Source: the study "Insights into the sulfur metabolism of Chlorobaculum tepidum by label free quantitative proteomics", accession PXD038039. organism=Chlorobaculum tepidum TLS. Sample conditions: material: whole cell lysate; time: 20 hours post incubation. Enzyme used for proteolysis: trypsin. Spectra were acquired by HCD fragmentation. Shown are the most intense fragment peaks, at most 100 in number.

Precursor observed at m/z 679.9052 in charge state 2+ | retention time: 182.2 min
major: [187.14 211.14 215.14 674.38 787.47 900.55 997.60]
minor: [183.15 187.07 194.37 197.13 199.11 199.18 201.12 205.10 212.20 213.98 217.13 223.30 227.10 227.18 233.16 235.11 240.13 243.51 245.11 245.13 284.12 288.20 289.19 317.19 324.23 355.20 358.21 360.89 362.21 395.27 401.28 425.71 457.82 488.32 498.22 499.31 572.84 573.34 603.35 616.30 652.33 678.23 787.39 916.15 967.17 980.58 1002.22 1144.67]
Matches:
- TLFPLLADSILR	0.99
Monoisotopic mass: 1357.7969 Da; Share of listed intensity explained: 88%; Cleavages seen: 9 of 11; Measured neutral mass: 1357.796 Da
Interpreted peaks: y2 = 288.20 | y3 = 401.28 | y4 = 488.32 | y5 = 603.35 | y6 = 674.38 | y7 = 787.47 | y8 = 900.55 | y9 = 997.60 | y9(2+) = 499.31 | y10 = 1144.67 | y10(2+) = 572.84 | b2 = 215.14 | b3 = 362.21 | y9-NH3 = 980.58 | b2-H2O = 197.13 | a2 = 187.14 | PL-CO internal = 183.15 | AD internal = 187.07 | LL-CO internal = 199.18 | SI internal = 201.12 | PL internal = 211.14 | FP-CO internal = 217.13 | LL internal = 227.18 | FP internal = 245.13 | PLL internal = 324.23 | LFP internal = 358.21 | PLLA internal = 395.27